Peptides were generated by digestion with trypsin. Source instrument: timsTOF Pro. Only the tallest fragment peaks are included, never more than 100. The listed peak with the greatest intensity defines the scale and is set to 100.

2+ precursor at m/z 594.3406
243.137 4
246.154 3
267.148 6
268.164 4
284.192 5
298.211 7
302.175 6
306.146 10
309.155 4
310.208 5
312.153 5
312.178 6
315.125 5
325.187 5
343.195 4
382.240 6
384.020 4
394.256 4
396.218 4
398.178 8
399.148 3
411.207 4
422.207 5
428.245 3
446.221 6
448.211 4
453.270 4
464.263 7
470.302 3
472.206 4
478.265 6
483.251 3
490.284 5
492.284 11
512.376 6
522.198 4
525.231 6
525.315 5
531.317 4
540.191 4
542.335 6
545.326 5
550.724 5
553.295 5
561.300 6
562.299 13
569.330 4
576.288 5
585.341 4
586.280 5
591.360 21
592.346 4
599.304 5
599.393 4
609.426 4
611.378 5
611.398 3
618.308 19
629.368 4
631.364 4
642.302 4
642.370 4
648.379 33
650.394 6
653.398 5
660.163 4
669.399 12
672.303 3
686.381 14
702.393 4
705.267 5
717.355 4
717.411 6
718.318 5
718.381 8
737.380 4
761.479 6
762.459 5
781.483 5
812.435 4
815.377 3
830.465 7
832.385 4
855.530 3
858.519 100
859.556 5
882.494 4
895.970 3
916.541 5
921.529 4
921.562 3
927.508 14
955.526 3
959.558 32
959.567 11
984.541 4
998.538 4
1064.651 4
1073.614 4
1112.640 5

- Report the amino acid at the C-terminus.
  Arginine, symbol R.

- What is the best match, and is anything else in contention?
  EVTPLGVLFGR - 0.99

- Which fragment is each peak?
  268.164	int PLG
302.175	a_3
312.153	b_3-H2O
492.284	y_4
585.341	p-H2O++
591.360	y_5
631.364	y_6-NH3
648.379	y_6
761.479	y_7
858.519	y_8
959.567	y_9

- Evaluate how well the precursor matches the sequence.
  theoretical_mz=594.3428; error=-3.7 ppm.

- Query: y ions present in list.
  y4, y5, y6, y7, y8 and y9.